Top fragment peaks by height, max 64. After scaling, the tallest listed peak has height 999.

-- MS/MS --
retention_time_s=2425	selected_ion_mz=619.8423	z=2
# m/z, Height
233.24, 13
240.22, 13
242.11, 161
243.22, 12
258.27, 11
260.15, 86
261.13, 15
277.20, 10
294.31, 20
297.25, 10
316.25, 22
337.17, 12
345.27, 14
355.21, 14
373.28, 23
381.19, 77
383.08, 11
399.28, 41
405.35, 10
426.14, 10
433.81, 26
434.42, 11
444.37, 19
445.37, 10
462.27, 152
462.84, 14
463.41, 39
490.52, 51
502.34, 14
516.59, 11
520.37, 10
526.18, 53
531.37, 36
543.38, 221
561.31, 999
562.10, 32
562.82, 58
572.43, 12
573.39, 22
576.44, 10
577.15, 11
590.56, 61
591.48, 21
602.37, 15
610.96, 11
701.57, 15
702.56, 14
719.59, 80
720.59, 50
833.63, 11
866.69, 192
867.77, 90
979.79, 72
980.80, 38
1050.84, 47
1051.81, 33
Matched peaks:
mz,ion
294.31,y2 +FK
462.27,y4 +PA
590.56,y5 +K
719.59,y6 +E
866.69,y7 +F
433.81,y7²⁺
979.79,y8 +L
490.52,y8²⁺
1050.84,y9 +A
526.18,y9²⁺
260.15,b3 +STA
373.28,b4 +L
573.39,y5-NH3
242.11,b3-H2O
591.48,y5 isotope
867.77,y7 isotope
980.80,y8 isotope
1051.81,y9 isotope
Leading candidate: STALFEKPAFK (very high)
Precursor error: -0.5 ppm | Matched intensity: 39% | Bond coverage: 7 of 10 | Neutral mass: 1237.670 Da | Cleavage: one end was not made by the enzyme | Order not shown by the fragments: S1-T2, P8-A9, F10-K11

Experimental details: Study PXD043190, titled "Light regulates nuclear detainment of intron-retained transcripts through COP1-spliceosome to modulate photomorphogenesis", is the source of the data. Derived from Arabidopsis thaliana. Conditions of this sample: genotype: DCS4 overexpression (Flag tag); treatment: immunoprecipitation bait DCS4 (Flag tag). The sample was digested using trypsin. Recorded with HCD fragmentation (instrument: Orbitrap Fusion). The fragment scans are low resolution (about ±0.5 m/z).